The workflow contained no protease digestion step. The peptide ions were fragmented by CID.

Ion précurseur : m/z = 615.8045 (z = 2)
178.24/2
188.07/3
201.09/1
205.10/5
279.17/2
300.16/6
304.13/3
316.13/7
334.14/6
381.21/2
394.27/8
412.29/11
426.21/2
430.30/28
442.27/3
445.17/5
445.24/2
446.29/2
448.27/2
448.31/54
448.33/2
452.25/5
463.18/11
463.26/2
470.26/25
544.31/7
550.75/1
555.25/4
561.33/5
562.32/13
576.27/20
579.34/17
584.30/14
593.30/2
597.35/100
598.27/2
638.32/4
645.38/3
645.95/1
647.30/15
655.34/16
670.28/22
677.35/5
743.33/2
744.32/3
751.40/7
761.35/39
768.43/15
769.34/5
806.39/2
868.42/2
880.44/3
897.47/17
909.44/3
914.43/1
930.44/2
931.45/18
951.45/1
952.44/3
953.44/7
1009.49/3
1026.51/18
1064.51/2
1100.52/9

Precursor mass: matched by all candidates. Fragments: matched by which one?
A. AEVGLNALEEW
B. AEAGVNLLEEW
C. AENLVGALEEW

The peptide is AEVGLNALEEW (A). Series b and y, matched ions: 15 for A, 9 for B and 11 for C.

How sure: 0.99
Assigned peaks: 201.09 -> b(2), 205.10 -> y(1), 300.16 -> b(3), 316.13 -> y(2)-H2O, 334.14 -> y(2), 442.27 -> a(5), 445.17 -> y(3)-H2O, 452.25 -> b(5)-H2O, 463.18 -> y(3), 470.26 -> b(5), 576.27 -> y(4), 584.30 -> b(6), 638.32 -> b(7)-NH3, 647.30 -> y(5), 655.34 -> b(7), 743.33 -> y(6)-H2O, 744.32 -> y(6)-NH3, 751.40 -> b(8)-NH3, 761.35 -> y(6), 768.43 -> b(8), 880.44 -> b(9)-NH3, 897.47 -> b(9), 914.43 -> y(8)-NH3, 931.45 -> y(8), 1009.49 -> b(10)-NH3, 1026.51 -> b(10)